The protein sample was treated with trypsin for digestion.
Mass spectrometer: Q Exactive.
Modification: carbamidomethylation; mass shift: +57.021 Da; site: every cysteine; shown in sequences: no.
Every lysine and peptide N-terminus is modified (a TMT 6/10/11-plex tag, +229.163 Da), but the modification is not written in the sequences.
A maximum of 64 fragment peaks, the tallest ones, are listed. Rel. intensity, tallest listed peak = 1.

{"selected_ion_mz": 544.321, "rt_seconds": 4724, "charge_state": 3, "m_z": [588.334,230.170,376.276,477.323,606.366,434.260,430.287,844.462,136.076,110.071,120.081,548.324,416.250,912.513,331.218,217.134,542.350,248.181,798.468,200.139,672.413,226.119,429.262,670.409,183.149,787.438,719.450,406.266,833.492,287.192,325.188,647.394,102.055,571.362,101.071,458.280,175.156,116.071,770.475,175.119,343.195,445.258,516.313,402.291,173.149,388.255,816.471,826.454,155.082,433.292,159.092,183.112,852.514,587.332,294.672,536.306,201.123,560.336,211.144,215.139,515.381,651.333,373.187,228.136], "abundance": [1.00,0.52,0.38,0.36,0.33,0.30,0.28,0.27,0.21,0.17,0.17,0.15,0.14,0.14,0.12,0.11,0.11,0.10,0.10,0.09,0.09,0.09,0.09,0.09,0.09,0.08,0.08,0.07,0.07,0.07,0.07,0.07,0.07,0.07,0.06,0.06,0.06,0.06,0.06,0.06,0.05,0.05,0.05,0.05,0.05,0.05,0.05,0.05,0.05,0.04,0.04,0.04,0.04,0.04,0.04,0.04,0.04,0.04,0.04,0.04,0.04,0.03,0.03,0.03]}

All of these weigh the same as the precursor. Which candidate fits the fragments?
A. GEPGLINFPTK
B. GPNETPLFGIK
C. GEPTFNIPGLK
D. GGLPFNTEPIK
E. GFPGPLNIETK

E
The number of matched b and y ions is 3 for A, 2 for B, 2 for C, 2 for D and 10 for E.

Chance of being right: 90%
Fragment matches: b4 at 588.334, cleaved tag at 230.170, y1 at 376.276, y2 at 477.323, y3 at 606.366, b2 at 434.260, imm(F) at 120.081, b2-H2O at 416.250, b7 at 912.513, b6 at 798.468, internal-LN-CO at 200.139, internal-PL-CO at 183.149, y4 at 719.450, a2 at 406.266, y5 at 833.492, b1 at 287.192, internal-PLN at 325.188, imm(E) at 102.055, a6 at 770.475, y5-NH3 at 816.471, internal-PG at 155.082, a4 at 560.336, internal-PL at 211.144, internal-LN at 228.136